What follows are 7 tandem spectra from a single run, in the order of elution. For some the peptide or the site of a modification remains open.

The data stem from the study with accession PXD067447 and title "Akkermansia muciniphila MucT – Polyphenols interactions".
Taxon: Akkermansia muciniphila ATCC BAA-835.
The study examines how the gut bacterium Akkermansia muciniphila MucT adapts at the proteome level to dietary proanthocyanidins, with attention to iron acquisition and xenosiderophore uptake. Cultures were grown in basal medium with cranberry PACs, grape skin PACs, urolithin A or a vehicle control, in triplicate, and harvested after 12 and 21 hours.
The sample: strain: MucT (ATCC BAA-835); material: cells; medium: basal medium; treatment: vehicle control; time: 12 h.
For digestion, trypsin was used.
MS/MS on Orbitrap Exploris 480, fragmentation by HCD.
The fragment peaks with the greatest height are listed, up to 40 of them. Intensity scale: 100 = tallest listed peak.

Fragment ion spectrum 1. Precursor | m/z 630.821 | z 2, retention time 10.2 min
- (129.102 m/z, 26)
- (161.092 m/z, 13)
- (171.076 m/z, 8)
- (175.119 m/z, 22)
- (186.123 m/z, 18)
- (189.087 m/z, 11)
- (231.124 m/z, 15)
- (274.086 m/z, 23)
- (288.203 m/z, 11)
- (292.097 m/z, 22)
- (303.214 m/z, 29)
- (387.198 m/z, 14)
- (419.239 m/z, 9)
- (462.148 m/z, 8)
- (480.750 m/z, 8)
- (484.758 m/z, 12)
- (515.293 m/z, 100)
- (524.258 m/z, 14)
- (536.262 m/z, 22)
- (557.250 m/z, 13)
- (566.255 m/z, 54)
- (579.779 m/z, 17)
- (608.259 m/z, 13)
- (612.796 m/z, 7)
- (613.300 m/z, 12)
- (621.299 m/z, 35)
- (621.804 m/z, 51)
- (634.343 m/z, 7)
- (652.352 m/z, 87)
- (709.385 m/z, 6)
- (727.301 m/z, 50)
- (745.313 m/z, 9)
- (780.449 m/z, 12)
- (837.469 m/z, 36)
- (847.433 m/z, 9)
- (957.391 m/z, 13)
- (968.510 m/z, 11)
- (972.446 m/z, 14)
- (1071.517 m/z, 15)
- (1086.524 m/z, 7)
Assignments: [(175.12, "y1+ +R"), (847.43, "y7+"), (1086.52, "b9+"), (621.80, "parent-H2O++")]
Proposed sequence: QERPVSYPER
Estimated confidence: 60%

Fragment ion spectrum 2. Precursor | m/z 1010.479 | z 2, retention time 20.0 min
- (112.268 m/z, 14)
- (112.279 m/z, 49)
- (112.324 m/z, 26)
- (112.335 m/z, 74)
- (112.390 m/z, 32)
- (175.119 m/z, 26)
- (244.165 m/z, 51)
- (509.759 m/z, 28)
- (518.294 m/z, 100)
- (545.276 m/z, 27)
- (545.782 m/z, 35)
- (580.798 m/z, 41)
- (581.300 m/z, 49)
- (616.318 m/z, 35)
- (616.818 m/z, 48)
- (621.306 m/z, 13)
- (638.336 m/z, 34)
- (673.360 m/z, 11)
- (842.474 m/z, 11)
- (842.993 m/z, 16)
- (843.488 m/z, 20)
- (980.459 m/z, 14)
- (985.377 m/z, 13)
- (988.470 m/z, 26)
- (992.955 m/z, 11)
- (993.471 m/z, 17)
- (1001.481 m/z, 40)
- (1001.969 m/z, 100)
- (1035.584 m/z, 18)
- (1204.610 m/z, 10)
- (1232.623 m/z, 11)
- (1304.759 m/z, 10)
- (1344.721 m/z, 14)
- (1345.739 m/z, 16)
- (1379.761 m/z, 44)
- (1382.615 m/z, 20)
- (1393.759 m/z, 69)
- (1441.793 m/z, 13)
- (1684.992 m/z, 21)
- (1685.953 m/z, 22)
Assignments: [(175.12, "y1+ +R"), (638.34, "y6+"), (1035.58, "y9+ +RLQ"), (518.29, "y9++"), (985.38, "b10+"), (1382.62, "b13+ +RLQ"), (621.31, "y6-NH3+"), (1204.61, "y11-NH3+"), (1001.48, "parent-H2O++"), (1001.97, "parent-NH3++")]
Proposed sequence: GGVCSTYMADRLQPGHTAR
Estimated confidence: 60%

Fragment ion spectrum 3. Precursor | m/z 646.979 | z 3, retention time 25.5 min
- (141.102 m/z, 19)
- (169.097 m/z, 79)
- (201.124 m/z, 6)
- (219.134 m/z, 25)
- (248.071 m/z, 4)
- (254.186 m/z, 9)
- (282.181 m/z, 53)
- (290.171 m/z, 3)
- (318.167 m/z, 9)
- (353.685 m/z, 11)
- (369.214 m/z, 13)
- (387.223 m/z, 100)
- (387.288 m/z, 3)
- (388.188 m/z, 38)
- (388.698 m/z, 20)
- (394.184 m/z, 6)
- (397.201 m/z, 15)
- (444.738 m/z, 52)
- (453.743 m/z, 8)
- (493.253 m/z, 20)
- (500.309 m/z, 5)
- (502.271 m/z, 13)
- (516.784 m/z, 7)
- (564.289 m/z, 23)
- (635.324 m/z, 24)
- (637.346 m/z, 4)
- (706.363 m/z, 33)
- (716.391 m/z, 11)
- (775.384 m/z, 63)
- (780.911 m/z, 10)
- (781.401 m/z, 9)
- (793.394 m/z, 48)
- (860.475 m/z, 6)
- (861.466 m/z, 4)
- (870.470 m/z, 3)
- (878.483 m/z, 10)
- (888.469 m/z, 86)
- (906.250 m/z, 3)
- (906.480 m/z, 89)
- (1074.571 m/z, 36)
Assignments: [(516.78, "y9++"), (716.39, "y13++"), (780.91, "y14++ +E"), (248.07, "b3+ +SCG")]
Proposed sequence: SCGMEGTQLPSTTAFRPR
Estimated confidence: 90%
Monoisotopic mass: 1937.9088 Da
Probably mixed in: HGQAVAAASLPALS (2+, m/z 646.85): y2+ 219.13, y3+ 290.17, y4+ 387.22, b4+ 394.18, b5+ 493.25, y5+ 500.31, b6+ 564.29, b7+ 635.32, b8+ 706.36, b9+ 793.39, b10+ 906.48, b12+ 1074.57

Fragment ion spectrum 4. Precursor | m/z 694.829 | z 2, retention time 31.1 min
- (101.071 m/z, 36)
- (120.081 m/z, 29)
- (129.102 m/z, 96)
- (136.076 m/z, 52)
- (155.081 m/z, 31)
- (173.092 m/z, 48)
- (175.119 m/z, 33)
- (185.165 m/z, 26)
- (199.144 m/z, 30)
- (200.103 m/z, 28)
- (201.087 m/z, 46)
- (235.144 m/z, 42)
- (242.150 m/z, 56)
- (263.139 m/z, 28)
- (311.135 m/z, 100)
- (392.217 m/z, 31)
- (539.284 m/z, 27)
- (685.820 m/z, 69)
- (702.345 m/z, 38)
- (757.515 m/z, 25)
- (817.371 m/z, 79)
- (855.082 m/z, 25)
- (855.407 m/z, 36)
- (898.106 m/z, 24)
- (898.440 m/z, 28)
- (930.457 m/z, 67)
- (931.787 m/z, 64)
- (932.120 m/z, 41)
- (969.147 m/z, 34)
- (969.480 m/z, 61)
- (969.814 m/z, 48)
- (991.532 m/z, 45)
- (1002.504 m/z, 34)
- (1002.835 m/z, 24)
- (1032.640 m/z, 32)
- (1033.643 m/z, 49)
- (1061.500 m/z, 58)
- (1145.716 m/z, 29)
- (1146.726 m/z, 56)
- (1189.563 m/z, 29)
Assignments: [(392.22, "y4+"), (539.28, "y5+ +F"), (702.35, "y6+ +Y"), (817.37, "y7+ +D"), (930.46, "y8+ +L"), (1061.50, "y9+ +M"), (1189.56, "y10+ +Q"), (200.10, "b2+ +QA"), (129.10, "y1-H2O+"), (311.14, "b3-NH3+"), (101.07, "a1+"), (685.82, "parent-H2O++"), (120.08, "Imm-F"), (136.08, "Imm-Y")]
Proposed sequence: QAQMLDYFSSAK
Estimated confidence: 99%
Monoisotopic mass: 1387.6442 Da

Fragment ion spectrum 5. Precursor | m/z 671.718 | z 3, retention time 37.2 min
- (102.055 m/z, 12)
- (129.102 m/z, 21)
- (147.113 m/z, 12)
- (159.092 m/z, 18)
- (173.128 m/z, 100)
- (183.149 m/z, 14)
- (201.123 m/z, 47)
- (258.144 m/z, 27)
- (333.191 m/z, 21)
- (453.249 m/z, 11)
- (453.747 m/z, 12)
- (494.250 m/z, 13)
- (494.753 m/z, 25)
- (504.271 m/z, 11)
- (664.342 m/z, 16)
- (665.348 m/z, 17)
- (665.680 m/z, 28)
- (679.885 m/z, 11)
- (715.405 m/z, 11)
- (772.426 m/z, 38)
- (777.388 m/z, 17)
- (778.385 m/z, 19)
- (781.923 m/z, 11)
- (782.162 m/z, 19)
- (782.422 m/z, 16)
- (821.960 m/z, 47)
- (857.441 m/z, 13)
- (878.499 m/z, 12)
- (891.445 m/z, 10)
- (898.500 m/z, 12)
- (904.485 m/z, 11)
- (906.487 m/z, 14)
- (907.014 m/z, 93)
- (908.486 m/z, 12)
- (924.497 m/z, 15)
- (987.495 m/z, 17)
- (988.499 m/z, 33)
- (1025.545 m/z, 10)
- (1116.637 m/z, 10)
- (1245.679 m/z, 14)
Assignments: [(147.11, "y1+ +K"), (904.49, "y7+"), (1116.64, "y9+ +LV"), (1245.68, "y10+ +E"), (679.89, "y11++ +I"), (715.41, "y12++ +A"), (772.43, "y13++ +N"), (821.96, "y14++ +V"), (878.50, "y15++ +L"), (907.01, "y16++ +G"), (201.12, "b2+ +SL"), (258.14, "b3+ +G"), (129.10, "y1-H2O+"), (898.50, "y16-NH3++"), (173.13, "a2+"), (102.06, "Imm-E")]
Proposed sequence: SLGLVNAIELVENRETKK
Estimated confidence: 99%
Monoisotopic mass: 2012.1266 Da

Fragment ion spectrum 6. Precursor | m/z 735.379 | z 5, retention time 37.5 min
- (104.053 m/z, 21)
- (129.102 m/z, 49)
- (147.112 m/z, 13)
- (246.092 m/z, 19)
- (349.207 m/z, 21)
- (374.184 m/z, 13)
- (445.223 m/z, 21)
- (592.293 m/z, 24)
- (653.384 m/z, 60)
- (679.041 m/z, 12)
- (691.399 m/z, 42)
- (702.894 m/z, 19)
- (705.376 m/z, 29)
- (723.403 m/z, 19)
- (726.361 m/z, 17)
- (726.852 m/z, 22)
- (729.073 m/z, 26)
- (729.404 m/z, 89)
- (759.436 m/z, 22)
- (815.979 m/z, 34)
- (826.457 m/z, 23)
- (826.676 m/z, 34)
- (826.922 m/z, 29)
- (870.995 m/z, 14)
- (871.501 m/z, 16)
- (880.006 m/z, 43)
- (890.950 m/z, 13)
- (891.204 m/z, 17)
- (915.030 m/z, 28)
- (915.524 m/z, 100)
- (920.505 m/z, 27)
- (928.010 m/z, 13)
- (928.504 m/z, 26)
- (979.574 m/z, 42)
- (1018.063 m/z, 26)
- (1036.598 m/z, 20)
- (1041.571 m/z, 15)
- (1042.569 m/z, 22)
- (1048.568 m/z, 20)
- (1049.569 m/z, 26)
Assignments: [(826.46, "y14++"), (1018.06, "y19++"), (679.04, "y19+++")]
Proposed sequence: LGEAPSFGHTIFEHDPSGAAADAYLKAAREFIKR
Estimated confidence: 60%
Probably mixed in: MNKAQLIELIQSKLGADTTK (3+, m/z 734.75): y1+ 147.11, b2+ 246.09, y3+ 349.21, b3+ 374.18, b4+ 445.22, y6+ 592.29, y7+ 705.38, y9+ 920.51, b9+ 1041.57, y10+ 1048.57

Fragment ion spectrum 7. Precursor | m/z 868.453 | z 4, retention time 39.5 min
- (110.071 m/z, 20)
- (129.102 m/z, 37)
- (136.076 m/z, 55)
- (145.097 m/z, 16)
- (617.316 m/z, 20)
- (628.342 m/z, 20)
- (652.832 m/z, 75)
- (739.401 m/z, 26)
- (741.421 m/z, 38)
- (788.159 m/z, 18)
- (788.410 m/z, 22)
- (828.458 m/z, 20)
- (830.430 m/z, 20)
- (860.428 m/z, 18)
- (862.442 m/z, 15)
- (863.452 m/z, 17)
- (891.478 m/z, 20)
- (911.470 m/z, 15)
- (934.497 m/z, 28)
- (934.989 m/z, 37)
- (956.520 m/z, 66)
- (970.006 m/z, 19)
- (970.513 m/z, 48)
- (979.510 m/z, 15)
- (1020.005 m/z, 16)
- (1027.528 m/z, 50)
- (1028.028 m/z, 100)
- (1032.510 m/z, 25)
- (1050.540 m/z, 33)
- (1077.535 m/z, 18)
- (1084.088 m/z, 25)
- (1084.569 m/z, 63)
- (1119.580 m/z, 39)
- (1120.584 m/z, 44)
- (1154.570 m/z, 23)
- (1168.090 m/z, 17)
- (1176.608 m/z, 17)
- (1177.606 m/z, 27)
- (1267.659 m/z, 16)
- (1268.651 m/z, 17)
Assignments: [(739.40, "y6+"), (1154.57, "y10+"), (1267.66, "y11+ +I"), (934.50, "y17++"), (970.01, "y18++ +A"), (1027.53, "y19++ +D"), (1176.61, "y22++ +NAL"), (628.34, "b6+"), (741.42, "b7+ +L"), (828.46, "b8+ +S"), (956.52, "b9+ +Q"), (1119.58, "b10+ +Y"), (617.32, "b11++ +N"), (652.83, "b12++ +A"), (911.47, "b26+++"), (129.10, "y1-H2O+"), (1168.09, "y22-NH3++"), (145.10, "a2+"), (136.08, "Imm-Y"), (1028.03, "y19++ isotope"), (1120.58, "b10+ isotope")]
Proposed sequence: TAVRAELSQYNALDASGSLQKISDNVYTQLSK
Estimated confidence: 90%
Monoisotopic mass: 3469.7689 Da